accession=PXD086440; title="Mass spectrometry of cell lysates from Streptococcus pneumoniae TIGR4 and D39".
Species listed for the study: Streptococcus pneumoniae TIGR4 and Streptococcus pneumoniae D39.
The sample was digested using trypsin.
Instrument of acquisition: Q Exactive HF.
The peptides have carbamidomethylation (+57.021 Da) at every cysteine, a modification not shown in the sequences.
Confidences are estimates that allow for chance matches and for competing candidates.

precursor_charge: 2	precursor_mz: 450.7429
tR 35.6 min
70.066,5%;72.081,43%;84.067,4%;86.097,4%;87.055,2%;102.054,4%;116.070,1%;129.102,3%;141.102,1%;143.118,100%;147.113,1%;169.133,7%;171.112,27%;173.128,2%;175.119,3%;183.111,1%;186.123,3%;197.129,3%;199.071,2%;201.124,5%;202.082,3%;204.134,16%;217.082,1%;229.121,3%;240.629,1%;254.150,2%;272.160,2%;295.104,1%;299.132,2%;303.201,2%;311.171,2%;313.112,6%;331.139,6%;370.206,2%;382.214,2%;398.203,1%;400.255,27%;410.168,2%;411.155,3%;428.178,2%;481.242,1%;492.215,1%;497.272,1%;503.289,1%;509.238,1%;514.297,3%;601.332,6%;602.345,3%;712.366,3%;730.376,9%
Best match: AVESNPVGK
Confidence: secure
Modified residues: none
Chemical formula: C38H65N11O14
Calculated monoisotopic mass: 899.4712 Da
Bond coverage: 7 of 8
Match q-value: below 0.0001
Protein match: Formate--tetrahydrofolate ligase (fhs, Q04K90)
Protein's organism: Streptococcus pneumoniae
Observed mass: 899.471 Da
Order not fixed by the main ion series: A1-V2
Fragment matches: 70.07 imm P, 72.08 imm V, 87.06 imm N, 102.05 imm E, 129.10 y1-H2O+, 143.12 a2+, 147.11 y1+, 169.13 int(PV-CO), 171.11 b2+, 186.12 y2-H2O+, 197.13 int(PV), 199.07 int(ES-H2O), 202.08 int(SN), 204.13 y2+, 217.08 int(ES), 254.15 int(PVG), 272.16 a3+, 299.13 int(SNP), 303.20 y3+, 311.17 int(NPV), 398.20 int(SNPV), 400.26 y4+, 428.18 int(ESNP), 497.27 y5-NH3+, 514.30 y5+, 601.33 y6+, 712.37 y7-H2O+, 730.38 y7+